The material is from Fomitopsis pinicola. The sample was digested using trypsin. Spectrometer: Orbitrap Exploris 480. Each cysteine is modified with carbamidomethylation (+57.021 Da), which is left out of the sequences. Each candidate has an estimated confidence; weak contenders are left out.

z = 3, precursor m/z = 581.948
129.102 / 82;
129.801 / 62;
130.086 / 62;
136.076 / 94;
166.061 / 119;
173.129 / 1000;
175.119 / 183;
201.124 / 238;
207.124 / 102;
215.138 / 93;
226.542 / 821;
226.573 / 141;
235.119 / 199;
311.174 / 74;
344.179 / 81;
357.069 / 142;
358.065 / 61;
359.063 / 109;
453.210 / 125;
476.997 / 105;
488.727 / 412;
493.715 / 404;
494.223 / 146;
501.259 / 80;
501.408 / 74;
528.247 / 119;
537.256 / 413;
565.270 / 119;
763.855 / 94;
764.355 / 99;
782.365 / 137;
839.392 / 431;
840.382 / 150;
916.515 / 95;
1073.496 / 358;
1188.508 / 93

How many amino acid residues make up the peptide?
15 amino acid residues.

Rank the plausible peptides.
- SLQNIDPHGTEYVDR: confident, 98%

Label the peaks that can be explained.
immonium Y (136.076), a2+ (173.129), y1+ (175.119), b2+ (201.124), internal-PH-CO (207.124), internal-PH (235.119), b3-H2O+ (311.174), y8++ (488.727), y9-H2O++ (528.247), y9++ (537.256), y13-NH3++ (763.855), y6-H2O+ (764.355), y6+ (782.365), y7+ (839.392), y9+ (1073.496), y10+ (1188.508)

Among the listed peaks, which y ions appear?
y1, y6, y7, y8, y9 and y10.

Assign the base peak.
At m/z 173.129 the ion is a2+, which denotes the first 2 residues (SL), charge 1+, minus CO.

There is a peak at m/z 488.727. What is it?
m/z 488.727 represents y8++, namely the last 8 residues (HGTEYVDR), charge 2+.